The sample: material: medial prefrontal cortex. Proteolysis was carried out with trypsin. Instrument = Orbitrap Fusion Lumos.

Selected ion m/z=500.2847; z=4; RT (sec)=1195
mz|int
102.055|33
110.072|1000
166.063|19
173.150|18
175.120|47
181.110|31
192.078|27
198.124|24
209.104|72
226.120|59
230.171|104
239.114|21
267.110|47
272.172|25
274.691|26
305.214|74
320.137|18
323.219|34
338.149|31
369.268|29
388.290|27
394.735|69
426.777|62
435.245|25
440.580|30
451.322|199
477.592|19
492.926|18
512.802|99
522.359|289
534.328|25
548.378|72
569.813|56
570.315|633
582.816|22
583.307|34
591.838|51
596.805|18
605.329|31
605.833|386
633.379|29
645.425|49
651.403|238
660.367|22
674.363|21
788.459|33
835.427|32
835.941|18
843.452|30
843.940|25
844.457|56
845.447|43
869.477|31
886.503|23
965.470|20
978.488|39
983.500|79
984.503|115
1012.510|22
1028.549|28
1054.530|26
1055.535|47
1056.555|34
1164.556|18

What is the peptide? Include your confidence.
[+304.2071]-K[+304.2071]DGDDAHEAK[+304.2071] [0.99]

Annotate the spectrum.
102.055 imm E
110.072 imm H
181.110 int(AH-CO)
209.104 int(AH)
239.114 int(HE-CO)
267.110 int(HE)
305.214 whole tag
320.137 int(AHE-H2O)
338.149 int(AHE)
394.735 y4^2
426.777 b2^2
451.322 y1
492.926 b8^3
512.802 b4^2
522.359 y2
570.315 b5^2
605.833 b6^2
651.403 y3
674.363 b7^2
788.459 y4